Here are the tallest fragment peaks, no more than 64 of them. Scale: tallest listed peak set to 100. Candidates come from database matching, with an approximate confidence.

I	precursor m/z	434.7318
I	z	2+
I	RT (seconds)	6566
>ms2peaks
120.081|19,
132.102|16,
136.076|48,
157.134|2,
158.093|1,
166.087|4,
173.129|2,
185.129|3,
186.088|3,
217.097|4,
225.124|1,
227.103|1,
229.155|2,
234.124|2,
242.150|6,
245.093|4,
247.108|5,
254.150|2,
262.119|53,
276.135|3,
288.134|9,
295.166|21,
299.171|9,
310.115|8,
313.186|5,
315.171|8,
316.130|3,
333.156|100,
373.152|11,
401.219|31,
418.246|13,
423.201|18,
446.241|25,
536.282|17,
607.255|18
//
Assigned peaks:
y1+ +L 132.10
y2+ +Y 295.17
b2+ +FN 262.12
b3+ +A 333.16
b4+ +L 446.24
b2-NH3+ 245.09
b3-NH3+ 316.13
a2+ 234.12
a4+ 418.25
int(AL-CO) 157.13
int(NA-CO) 158.09
int(AL) 185.13
int(NA) 186.09
int(LQ) 242.15
int(NAL) 299.17
int(ALQ) 313.19
immonium F 120.08
immonium Y 136.08
Peptide call: FNALQYL, 0.98
Monoisotopic mass: 867.4491 Da; Explained intensity: 70%; Backbone bonds with an ion: 5 of 6; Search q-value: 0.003; Protein: Lumican (LUM, P51884); Residues: 228-234; Peptide ends: one end was not made by the enzyme; Order not fixed by the main ion series: F1-N2

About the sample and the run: The sample derives from Homo sapiens. Conditions of this sample: clinical group: ovarian cancer metastasis; extract: ECM enrichment, urea solubilization, trypsin digest. Digestion protease: trypsin. MS/MS acquired on Q Exactive.